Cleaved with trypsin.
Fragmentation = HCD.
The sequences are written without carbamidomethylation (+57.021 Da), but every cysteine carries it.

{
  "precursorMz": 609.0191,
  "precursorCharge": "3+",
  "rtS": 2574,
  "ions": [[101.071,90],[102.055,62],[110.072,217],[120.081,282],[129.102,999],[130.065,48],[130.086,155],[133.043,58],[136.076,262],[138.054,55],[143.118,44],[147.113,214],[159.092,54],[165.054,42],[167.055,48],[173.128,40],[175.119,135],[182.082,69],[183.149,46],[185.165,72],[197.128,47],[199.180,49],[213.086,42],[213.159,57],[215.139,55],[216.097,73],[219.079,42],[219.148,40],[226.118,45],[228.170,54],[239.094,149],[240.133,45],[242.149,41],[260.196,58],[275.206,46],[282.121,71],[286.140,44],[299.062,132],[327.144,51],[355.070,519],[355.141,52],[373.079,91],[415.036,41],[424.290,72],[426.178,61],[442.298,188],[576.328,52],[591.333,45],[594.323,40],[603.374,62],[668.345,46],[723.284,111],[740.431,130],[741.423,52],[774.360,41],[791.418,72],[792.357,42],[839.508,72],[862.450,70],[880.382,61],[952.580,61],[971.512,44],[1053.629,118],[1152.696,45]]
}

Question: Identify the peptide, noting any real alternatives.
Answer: VKETSQVTLVHTEILK
Probability: 99%

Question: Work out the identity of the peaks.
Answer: y1 (147.11); y2 (260.20); y5 (603.37); y6 (740.43); y7 (839.51); y8 (952.58); y9 (1053.63); y10 (1152.70); b2 (228.17); y1-18 (129.10); y1-17 (130.09); imm Q (101.07); imm E (102.06); imm H (110.07)